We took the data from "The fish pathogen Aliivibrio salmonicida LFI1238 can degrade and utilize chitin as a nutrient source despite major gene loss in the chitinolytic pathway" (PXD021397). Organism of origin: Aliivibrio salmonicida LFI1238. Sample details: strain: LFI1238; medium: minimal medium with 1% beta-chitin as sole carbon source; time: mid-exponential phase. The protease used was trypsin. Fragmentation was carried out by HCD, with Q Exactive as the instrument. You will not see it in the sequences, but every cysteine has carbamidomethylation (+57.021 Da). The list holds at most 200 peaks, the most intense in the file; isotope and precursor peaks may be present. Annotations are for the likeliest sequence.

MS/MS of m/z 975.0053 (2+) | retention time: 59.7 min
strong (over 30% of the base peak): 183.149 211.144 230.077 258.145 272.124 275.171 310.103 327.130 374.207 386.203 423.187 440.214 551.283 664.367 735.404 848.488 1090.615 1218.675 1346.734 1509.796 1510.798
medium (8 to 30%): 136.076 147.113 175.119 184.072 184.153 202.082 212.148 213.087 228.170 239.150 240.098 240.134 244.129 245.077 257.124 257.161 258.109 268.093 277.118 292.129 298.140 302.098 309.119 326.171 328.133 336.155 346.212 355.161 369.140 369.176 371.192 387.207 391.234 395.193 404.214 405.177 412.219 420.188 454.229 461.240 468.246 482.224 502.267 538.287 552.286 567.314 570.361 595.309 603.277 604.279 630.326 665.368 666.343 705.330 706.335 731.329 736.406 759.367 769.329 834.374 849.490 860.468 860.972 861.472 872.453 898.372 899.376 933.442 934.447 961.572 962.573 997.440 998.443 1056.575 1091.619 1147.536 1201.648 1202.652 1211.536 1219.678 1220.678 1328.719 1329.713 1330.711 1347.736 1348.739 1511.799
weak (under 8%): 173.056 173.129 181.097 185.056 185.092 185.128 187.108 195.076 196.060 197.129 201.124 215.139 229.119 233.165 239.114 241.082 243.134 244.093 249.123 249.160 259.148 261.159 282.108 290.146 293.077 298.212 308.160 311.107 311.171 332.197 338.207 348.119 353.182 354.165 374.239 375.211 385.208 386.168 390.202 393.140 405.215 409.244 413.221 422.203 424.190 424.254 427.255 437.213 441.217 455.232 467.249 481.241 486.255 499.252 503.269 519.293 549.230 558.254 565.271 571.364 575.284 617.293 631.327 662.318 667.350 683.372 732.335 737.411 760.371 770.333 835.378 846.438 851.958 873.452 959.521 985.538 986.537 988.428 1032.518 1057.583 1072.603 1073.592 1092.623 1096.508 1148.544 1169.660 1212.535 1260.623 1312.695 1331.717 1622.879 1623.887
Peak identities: 327.130 (b3), 183.149 (int. PL-CO), 211.144 (int. PL), 551.283 (y4), 735.404 (y6), 664.367 (y5), 386.203 (y3-H2O), 258.145 (y2-NH3), 440.214 (b4), 310.103 (b3-NH3), 275.171 (y2), 848.488 (y7), 1218.675 (y10), 1346.734 (y11), 1509.796 (y12), 230.077 (b2), 423.187 (b4-NH3), 374.207 (int. PLY), 1510.798 (y12 iso1), 1090.615 (y9), 603.277 (b5), 136.076 (Imm-Y), 961.572 (y8), 1329.713 (y11-NH3), 412.219 (a4), 736.406 (y6 iso1), 502.267 (int. PLYQ), 257.161 (y2-H2O), 292.129 (int. YQ), 404.214 (y3), 1347.736 (y11 iso1), 665.368 (y5 iso1), 1219.678 (y10 iso1), 552.286 (y4 iso1), 1201.648 (y10-NH3), 1330.711 (y11-NH3 iso1), 849.490 (y7 iso1), 240.098 (int. QE-H2O), 860.972 (y14^2 iso1), 326.171 (int. DPL), 258.109 (int. QE), 1091.619 (y9 iso1), 147.113 (y1), 1511.799 (y12 iso2), 277.118 (int. FE), 328.133 (b3 iso1), 213.087 (int. DP), 860.468 (y14^2), 962.573 (y8 iso1), 405.177 (int. FEQ), 630.326 (int. PLYQQ), 309.119 (b3-H2O), 202.082 (a2), 1202.652 (y10-NH3 iso1), 759.367 (int. PLYQQE), 371.192 (int. QEL), 861.472 (y14^2 iso2), 212.148 (int. PL iso1), 1348.739 (y11 iso2), 604.279 (b5 iso1), 184.153 (int. PL-CO iso1), 731.329 (b6), 420.188 (int. YQQ), 1220.678 (y10 iso2), 387.207 (y3-H2O iso1), 257.124 (int. QQ), 461.240 (int. ALFE), 1328.719 (y11-H2O), 375.211 (int. PLY iso1), 298.212 (int. LLA), 1331.717 (y11-NH3 iso2), 422.203 (b4-H2O), 215.139 (int. EL-CO), 185.128 (int. LA), 249.123 (int. FE-CO), 851.958 (y14-NH3^2), 261.159 (int. LF), 386.168 (int. QQE), 737.411 (y6 iso2), 311.107 (b3-NH3 iso1), 503.269 (int. PLYQ iso1), 441.217 (b4 iso1), 405.215 (int. LYQ), 424.190 (b4-NH3 iso1), 575.284 (a5), 1092.623 (y9 iso2), 760.371 (int. PLYQQE iso1), 243.134 (int. EL), 1623.887 (y13 iso1), 413.221 (a4 iso1), 1622.879 (y13), 499.252 (int. QQEL), 233.165 (int. LF-CO), 549.230 (int. YQQE), 390.202 (int. LFE), 332.197 (int. ALF), 185.092 (int. DP-CO), 1072.603 (y9-H2O), 631.327 (int. PLYQQ iso1), 1073.592 (y9-NH3), 988.428 (b8), 259.148 (y2-NH3 iso1), 353.182 (int. QEL-H2O), 427.255 (int. ELLA), 732.335 (b6 iso1)
Proposed sequence: NDPLYQQELLALFEQK - 99%
Modifications: none; Elemental formula: C89H137N21O28; Precursor error: +1.0 ppm; Share of listed intensity explained: 70%; Cleavages seen: 14 of 15; Species: Aliivibrio salmonicida; Order not shown by the fragments: N1-D2